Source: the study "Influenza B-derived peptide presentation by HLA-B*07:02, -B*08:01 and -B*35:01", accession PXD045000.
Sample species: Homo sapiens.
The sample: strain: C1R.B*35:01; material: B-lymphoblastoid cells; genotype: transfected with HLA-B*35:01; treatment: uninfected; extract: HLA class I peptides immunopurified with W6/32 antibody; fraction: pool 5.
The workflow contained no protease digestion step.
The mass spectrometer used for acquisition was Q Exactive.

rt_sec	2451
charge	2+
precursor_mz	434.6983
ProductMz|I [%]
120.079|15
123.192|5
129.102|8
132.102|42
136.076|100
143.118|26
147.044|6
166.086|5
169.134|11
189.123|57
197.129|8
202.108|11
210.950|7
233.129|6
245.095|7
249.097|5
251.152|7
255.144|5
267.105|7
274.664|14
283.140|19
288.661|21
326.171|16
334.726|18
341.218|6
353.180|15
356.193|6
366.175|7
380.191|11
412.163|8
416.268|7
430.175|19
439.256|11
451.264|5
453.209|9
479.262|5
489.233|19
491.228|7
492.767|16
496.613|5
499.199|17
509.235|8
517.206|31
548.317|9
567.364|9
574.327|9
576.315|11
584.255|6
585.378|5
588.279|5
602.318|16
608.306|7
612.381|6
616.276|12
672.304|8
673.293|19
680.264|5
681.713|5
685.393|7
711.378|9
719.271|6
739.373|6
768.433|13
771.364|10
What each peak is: y1 at 132.102; immonium Y at 136.076; y2 at 189.123; b3-H2O at 412.163; b3 at 430.175; b4-H2O at 499.199; b4 at 517.206; b5 at 680.264; b6-H2O at 719.271
Call: YEHSYGL
Probability correct: 40%
Alternative assignments: M(ox)PGQSYGL, probability 15%; something unlisted, probability 45%
Another sequence also explains some of the peaks.
Precursor neutral mass: 867.382 Da